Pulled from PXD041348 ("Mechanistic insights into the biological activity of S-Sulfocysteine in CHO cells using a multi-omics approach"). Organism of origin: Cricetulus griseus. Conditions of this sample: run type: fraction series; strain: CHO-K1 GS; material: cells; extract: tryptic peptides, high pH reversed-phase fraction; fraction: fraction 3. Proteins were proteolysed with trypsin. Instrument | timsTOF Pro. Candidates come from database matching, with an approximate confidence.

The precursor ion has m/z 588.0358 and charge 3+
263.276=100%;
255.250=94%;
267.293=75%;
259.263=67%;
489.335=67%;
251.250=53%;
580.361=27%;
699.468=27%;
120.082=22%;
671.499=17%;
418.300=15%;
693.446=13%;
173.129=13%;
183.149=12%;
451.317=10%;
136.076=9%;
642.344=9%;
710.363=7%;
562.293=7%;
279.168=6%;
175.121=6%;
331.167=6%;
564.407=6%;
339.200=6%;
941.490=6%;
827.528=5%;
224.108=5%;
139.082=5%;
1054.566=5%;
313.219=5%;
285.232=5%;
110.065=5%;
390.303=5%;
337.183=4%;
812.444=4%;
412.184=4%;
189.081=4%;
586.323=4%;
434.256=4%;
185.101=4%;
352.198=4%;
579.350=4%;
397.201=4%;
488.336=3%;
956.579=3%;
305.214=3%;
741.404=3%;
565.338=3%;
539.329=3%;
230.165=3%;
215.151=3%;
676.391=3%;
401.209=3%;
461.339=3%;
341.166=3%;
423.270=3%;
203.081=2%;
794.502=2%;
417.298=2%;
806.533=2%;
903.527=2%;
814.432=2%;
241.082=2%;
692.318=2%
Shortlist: {"[TMTpro]-LAPLQELIEK[TMTpro]": "high, 99%"}
Elemental formula: C69[13C]14H142N14[15N]4O22
Theoretical neutral mass: 1761.0897 Da
Mass error: -2.4 ppm
Share of listed intensity explained: 23%
Bonds covered: 8 of 9
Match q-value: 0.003
Observed mass: 1761.086 Da
Specificity: one end was not made by the enzyme
Residues whose order the peaks leave open: P3-L4
Identified fragments: 305.214 cleaved tag, 339.200 internal-PLQ, 390.303 a1, 418.300 b1, 451.317 y1, 461.339 a2, 489.335 b2, 580.361 y2, 693.446 y3, 699.468 b4, 806.533 y4, 827.528 b5, 956.579 b6